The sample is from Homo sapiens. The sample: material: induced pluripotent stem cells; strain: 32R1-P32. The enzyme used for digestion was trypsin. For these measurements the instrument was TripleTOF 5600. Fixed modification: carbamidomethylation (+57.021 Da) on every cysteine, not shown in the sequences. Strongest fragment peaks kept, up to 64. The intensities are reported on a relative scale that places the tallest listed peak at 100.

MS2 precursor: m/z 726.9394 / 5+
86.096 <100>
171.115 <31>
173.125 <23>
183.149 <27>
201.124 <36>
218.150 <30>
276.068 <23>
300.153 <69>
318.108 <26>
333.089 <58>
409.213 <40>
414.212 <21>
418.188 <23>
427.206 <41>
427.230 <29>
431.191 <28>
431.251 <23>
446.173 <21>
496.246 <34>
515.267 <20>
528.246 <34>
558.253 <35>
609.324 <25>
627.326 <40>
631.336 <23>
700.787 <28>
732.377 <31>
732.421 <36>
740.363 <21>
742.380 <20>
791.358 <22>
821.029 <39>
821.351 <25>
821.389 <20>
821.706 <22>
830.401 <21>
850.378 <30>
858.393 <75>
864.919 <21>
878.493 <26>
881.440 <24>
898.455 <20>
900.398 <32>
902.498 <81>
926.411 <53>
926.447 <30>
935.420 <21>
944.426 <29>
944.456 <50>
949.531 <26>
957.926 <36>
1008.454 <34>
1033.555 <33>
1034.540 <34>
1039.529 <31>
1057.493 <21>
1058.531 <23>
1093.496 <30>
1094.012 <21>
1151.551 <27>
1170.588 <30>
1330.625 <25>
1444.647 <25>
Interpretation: IGEMPLTDSILCDGLTDAFHNCHMGITAENVAK
Conf.: firm, 99%
Modified residues: only the fixed ones; Formula: C153H244N42O52S4; Precursor error: -0.5 ppm; Intensity explained: 49%; Bonds covered: 20 of 32; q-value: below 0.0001; Protein: Acetyl-CoA acetyltransferase, cytosolic (ACAT2, Q9BWD1); Taxon: Homo sapiens; Observed mass: 3629.661 Da; Order taken from the database: I1-G2, L6-T7, D8-S9, G14-L15, A18-F19, N21-H23, G25-I26, A28-E29, N30-V31, A32-K33
Fragment matches: y2 = 218.150; y4 = 431.251; y6 = 631.336; y7 = 732.377; y9 = 902.498; y10 = 1033.555; y13 = 1444.647; y14^2 = 791.358; y16^2 = 900.398; y17^2 = 957.926; y18^2 = 1008.454; y20^2 = 1093.496; y22^3 = 821.029; b2 = 171.115; b3 = 300.153; b4 = 431.191; b5 = 528.246; b7 = 742.380; b9 = 944.426; b11 = 1170.588; b12 = 1330.625; b20^2 = 1094.012; y2-17 = 201.124; b9-18 = 926.447; b10-18 = 1039.529; int. GEM = 318.108; int. PLTDSI = 627.326; immonium L/I = 86.096